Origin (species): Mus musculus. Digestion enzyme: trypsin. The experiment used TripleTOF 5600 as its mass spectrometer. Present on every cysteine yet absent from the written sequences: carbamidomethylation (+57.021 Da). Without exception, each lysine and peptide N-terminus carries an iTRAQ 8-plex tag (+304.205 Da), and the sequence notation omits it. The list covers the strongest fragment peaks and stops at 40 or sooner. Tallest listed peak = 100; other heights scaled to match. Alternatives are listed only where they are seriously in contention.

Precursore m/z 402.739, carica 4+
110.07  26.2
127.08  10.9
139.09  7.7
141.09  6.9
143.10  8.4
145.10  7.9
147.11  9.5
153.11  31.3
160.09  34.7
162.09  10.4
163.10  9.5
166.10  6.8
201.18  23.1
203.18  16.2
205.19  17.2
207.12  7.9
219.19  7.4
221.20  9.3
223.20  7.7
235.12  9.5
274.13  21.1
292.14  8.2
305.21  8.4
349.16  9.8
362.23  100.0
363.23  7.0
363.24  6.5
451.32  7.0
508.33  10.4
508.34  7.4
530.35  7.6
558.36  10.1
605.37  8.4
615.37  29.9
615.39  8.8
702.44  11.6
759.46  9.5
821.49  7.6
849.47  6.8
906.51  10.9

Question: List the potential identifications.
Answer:
1. GPVGPHGPPGK [0.99]

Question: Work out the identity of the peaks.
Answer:
* 362.23 = b1
* 615.37 = b4
* 110.07 = imm H
* 702.44 = y4
* 906.51 = b7
* 558.36 = b3
* 349.16 = internal GPHG
* 759.46 = y5
* 305.21 = cleaved tag
* 292.14 = internal GPH
* 530.35 = a3
* 508.34 = y2
* 451.32 = y1

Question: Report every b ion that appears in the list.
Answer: b1, b3, b4 and b7.

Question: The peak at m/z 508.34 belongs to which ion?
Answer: m/z 508.34, ion y2, the last 2 residues (GK), charge 1+.

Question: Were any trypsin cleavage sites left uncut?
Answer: None were missed.